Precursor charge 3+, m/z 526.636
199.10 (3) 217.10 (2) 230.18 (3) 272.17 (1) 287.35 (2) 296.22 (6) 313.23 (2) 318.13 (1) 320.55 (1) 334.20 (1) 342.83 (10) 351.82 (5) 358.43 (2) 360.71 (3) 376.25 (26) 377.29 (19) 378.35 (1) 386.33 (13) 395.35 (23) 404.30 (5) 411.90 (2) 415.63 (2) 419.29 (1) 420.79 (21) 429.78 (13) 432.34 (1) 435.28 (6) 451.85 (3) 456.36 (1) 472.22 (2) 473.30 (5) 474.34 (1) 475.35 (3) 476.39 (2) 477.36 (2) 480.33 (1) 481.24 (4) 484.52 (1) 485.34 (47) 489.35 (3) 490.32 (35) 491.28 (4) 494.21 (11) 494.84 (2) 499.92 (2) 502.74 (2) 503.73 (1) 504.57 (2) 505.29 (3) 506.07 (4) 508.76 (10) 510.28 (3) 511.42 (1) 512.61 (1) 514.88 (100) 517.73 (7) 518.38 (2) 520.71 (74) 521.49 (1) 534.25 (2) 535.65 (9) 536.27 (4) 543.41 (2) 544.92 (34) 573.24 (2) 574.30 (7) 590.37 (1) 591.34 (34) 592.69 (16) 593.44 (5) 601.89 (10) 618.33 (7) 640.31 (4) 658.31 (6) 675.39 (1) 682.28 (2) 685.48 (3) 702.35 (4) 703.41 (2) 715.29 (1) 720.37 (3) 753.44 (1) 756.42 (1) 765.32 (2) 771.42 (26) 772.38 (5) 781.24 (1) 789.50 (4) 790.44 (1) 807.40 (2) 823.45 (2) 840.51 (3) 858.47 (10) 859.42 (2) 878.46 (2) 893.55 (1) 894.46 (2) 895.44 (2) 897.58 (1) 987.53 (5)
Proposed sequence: (+229.16)-FPPSLSETNK(+229.16)
ID confidence: secure, 99%
Other possibilities: none close
PTMs: a TMT 6/10/11-plex tag on the N-terminus and a TMT 6/10/11-plex tag on K10
Chemical formula: C66[13C]8H118N14[15N]2O21
Matched intensity: 57%
Protein match: Protein PRRC2C (PRRC2C, Q9Y520)
Protein's organism: Homo sapiens
Neutral mass: 1576.886 Da
Order not shown by the fragments: F1-S4
Fragment matches:
mz,ion
376.25,y(1)
490.32,y(2)
591.34,y(3)
296.22,y(3)^2+
720.37,y(4)
360.71,y(4)^2+
404.30,y(5)^2+
658.31,b(4)
771.42,b(5)
386.33,b(5)^2+
858.47,b(6)
429.78,b(6)^2+
987.53,b(7)
494.21,b(7)^2+
544.92,b(8)^2+
473.30,y(2)-NH3
574.30,y(3)-NH3
702.35,y(4)-H2O
395.35,y(5)-H2O^2+
640.31,b(4)-H2O
840.51,b(6)-H2O
420.79,b(6)-H2O^2+
485.34,b(7)-H2O^2+
543.41,a(3)
520.71,precursor-H2O^3+
491.28,y(2) isotope
772.38,b(5) isotope
859.42,b(6) isotope

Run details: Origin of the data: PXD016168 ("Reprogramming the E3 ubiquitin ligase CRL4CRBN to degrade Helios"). Biological source: Homo sapiens. Conditions of this sample: run type: fraction series; strain: Jurkat; material: cells; health: T-cell acute lymphoblastic leukemia cell line; time: 4 hours; tmt channels: vehicle (DMSO) x3, ALV1 1 µM, ALV2 1 µM; fraction: 2. The peptides come from proteins digested with trypsin. Which instrument and fragmentation? Orbitrap Fusion Lumos and CID. Fragment tolerance: 0.5 m/z.